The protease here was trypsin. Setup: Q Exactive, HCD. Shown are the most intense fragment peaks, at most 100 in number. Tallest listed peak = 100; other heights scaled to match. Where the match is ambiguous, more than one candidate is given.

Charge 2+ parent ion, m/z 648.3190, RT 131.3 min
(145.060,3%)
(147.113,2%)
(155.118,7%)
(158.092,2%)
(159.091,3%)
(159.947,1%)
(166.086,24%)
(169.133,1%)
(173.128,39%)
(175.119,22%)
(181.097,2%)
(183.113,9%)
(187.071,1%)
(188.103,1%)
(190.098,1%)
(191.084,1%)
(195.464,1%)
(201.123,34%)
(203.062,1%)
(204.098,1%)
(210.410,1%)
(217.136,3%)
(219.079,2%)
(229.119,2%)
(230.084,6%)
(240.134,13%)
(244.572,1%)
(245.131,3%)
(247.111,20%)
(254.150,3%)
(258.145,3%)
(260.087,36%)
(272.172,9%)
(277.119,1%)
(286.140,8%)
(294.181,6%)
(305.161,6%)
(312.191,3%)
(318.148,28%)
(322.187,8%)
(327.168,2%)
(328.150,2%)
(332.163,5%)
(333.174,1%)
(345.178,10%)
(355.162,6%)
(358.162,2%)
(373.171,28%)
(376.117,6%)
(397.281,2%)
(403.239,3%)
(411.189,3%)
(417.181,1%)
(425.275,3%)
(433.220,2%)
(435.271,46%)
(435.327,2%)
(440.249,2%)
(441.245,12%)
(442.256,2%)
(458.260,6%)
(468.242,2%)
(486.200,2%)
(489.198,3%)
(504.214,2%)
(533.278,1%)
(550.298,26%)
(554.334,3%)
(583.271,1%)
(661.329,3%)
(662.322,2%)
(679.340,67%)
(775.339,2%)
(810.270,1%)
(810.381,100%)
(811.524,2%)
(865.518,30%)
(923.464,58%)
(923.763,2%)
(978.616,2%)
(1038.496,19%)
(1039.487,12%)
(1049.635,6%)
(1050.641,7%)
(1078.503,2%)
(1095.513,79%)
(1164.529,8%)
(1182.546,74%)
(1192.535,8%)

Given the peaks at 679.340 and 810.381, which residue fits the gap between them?
The gap equals 131.041 and corresponds to methionine (M), which has a residue mass of 131.040.

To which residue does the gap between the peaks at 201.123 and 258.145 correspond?
The gap amounts to 57.022; the matching residue is glycine (G) at residue mass 57.021.

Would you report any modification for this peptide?
The answer is no.

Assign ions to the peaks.
SG internal = 145.060, y1-17 = 158.092, a2 = 173.128, y1 = 175.119, b2-18 = 183.113, b2 = 201.123, LM-28 internal = 217.136, DL internal = 229.119, b3-18 = 240.134, LM internal = 245.131, b3 = 258.145, SGD internal = 260.087, GDL internal = 286.140, y2-17 = 305.161, y2 = 322.187, a4 = 345.178, b4-18 = 355.162, EDL internal = 358.162, b4 = 373.171, MED internal = 376.117, GDLM internal = 417.181, y3 = 435.271, b5-18 = 468.242, DLME internal = 489.198, y4 = 550.298, y5-18 = 661.329, y5 = 679.340, y6 = 810.381, y7 = 923.464, y8 = 1038.496, y9 = 1095.513, y10-18 = 1164.529, y10 = 1182.546

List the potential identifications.
LSGDLMEDLFR [0.99]